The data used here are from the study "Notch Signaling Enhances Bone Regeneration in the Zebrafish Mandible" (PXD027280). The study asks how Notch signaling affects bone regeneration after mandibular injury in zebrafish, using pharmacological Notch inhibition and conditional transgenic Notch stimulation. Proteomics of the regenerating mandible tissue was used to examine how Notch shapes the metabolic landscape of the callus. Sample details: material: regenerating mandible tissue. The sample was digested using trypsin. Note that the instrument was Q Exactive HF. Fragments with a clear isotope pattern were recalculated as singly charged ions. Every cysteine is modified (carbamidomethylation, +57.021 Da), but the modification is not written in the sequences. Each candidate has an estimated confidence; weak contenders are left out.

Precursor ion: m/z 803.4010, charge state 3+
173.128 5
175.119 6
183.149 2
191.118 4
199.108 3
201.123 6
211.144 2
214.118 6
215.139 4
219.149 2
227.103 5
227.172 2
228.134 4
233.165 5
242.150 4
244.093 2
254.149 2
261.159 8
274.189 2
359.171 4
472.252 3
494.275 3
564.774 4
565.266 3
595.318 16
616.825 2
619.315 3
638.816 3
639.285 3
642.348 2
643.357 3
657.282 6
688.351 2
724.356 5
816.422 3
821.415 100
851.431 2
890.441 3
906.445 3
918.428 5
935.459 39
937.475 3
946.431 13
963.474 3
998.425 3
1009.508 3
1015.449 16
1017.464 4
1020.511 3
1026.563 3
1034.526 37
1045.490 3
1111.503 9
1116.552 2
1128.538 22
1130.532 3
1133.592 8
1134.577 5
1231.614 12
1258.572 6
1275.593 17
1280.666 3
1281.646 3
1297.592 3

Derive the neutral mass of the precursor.
It is 2407.181 Da, since (m/z − 1.00728) × 3 gives that value.

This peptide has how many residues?
The peptide is 22 residues long.

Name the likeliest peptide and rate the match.
GVGADQEPFNLFVVNPETGYVR, 99%

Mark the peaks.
{"175.119": "y(1)", "199.108": "EP-CO internal", "214.118": "b(3)", "227.103": "EP internal", "228.134": "NL internal", "233.165": "LF-CO internal", "244.093": "DQ internal", "261.159": "LF internal", "274.189": "y(2)", "359.171": "PFN internal", "472.252": "PFNL internal", "494.275": "y(4)", "595.318": "y(5)", "657.282": "b(7)", "724.356": "y(6)", "821.415": "y(7)", "918.428": "y(8)-NH3", "935.459": "y(8)", "998.425": "b(10)-NH3", "1015.449": "b(10)", "1034.526": "y(9)", "1111.503": "b(11)-NH3", "1116.552": "y(10)-NH3", "1128.538": "b(11)", "1133.592": "y(10)", "1258.572": "b(12)-NH3", "1275.593": "b(12)", "1280.666": "y(11)"}

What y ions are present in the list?
y1, y2, y4, y5, y6, y7, y8, y9, y10 and y11.

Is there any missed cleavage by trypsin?
Zero.

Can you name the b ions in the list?
b3, b7, b10, b11 and b12.

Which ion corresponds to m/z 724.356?
The ion y(6) accounts for m/z 724.356: the last 6 residues (ETGYVR), charge 1+.